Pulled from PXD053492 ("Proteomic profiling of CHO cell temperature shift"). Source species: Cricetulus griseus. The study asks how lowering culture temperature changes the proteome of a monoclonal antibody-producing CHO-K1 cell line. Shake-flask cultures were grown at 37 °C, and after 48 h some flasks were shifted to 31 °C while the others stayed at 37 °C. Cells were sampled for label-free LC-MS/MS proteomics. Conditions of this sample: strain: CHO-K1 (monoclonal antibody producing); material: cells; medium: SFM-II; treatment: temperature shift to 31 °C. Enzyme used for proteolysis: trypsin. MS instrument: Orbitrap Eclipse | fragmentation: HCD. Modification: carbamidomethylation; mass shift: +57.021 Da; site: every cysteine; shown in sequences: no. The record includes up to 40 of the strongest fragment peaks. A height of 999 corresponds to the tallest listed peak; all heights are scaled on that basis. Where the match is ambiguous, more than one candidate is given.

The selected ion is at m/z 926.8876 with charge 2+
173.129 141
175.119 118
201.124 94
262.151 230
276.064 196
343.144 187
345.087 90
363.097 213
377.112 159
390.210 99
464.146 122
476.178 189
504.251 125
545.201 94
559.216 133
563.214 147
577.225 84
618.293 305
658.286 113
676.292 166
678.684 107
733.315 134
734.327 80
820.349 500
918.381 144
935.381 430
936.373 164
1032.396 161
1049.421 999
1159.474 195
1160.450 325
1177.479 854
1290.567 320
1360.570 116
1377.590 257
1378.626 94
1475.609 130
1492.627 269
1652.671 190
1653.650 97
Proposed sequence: VTCDSLQNDSDNNQSR [very strong]
Elemental formula: C69H113N25O33S | Bond coverage: 14 of 15 | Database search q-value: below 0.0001 | Measured neutral mass: 1851.761 Da
Marked peaks:
- a2, 173.13
- y1, 175.12
- b2, 201.12
- y2, 262.15
- internal CD, 276.06
- b3-H2O, 343.14
- internal CDS-H2O, 345.09
- internal CDS, 363.10
- internal TCD, 377.11
- y3, 390.21
- internal TCDS, 464.15
- b4, 476.18
- y4, 504.25
- b5-H2O, 545.20
- b5, 563.21
- y5, 618.29
- b6-H2O, 658.29
- b6, 676.29
- y6, 733.32
- y7, 820.35
- b8, 918.38
- y8, 935.38
- y9-NH3, 1032.40
- y9, 1049.42
- y10-H2O, 1159.47
- y10-NH3, 1160.45
- y10, 1177.48
- y11, 1290.57
- y12-NH3, 1360.57
- y12, 1377.59
- y13-NH3, 1475.61
- y13, 1492.63
- y14, 1652.67